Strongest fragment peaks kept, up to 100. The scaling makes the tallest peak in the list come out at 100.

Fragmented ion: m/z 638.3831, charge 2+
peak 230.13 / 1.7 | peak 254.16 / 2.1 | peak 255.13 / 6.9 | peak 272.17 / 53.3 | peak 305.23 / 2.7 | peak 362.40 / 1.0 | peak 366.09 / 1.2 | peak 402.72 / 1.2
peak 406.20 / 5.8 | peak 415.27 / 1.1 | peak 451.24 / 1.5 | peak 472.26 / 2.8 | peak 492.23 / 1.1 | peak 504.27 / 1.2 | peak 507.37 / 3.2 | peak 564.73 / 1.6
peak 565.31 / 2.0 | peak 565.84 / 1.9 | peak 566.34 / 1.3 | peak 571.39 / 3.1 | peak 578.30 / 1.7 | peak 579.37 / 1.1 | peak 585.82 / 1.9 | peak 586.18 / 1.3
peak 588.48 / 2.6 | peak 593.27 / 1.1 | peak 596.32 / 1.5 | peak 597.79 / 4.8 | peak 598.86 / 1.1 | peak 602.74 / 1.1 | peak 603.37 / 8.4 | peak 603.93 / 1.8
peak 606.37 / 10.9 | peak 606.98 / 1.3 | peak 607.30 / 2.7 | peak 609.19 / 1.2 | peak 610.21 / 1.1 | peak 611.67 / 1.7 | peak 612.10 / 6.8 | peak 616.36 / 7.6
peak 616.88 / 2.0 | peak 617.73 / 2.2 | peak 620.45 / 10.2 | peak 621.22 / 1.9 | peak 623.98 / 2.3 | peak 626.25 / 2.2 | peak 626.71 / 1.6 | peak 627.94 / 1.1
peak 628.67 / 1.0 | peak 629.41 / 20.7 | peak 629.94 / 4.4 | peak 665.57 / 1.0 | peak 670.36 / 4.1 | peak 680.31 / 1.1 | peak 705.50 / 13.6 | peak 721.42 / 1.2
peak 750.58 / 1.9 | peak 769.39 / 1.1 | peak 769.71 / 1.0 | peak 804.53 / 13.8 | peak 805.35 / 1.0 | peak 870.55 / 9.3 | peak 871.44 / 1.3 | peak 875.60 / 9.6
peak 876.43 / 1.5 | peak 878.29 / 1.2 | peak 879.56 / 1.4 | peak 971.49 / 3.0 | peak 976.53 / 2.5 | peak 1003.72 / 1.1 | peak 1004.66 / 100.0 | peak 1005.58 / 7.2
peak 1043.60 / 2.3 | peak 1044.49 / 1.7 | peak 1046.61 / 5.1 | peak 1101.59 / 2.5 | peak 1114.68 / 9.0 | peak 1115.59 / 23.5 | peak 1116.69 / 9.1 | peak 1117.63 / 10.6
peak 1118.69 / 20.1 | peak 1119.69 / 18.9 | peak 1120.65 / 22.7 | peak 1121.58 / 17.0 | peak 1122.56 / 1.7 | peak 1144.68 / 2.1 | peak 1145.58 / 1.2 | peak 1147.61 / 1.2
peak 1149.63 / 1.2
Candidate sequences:
  [+304.2071]-TTVVVAEPR: confident
Modified residues: a TMTpro tag on the N-terminus | Calculated mass: 1274.7519 Da | Order not shown by the fragments: none
Peak assignments: 272.17: y2 +PR; 472.26: y4 +AE; 571.39: y5 +V; 670.36: y6 +V; 870.55: y8 +TV; 406.20: b1 +[+304.2071]-T; 507.37: b2 +T; 606.37: b3 +V; 705.50: b4 +V; 804.53: b5 +V; 875.60: b6 +A; 1004.66: b7 +E; 1101.59: b8 +P; 254.16: y2-H2O; 255.13: y2-NH3; 588.48: b3-H2O; 976.53: a7; 629.41: parent-H2O++; 805.35: b5 13C; 871.44: y8 13C; 876.43: b6 13C; 1005.58: b7 13C

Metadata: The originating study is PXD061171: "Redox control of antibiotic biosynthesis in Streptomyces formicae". The sample originates from Streptomyces formicae. Experimental condition: material: whole-cell biomass; medium: SFM agar; time: 5 days growth. The digestion used trypsin. Instrument and fragmentation method: Orbitrap Eclipse, CID. Low-resolution MS/MS; allow 0.5 m/z on fragment masses.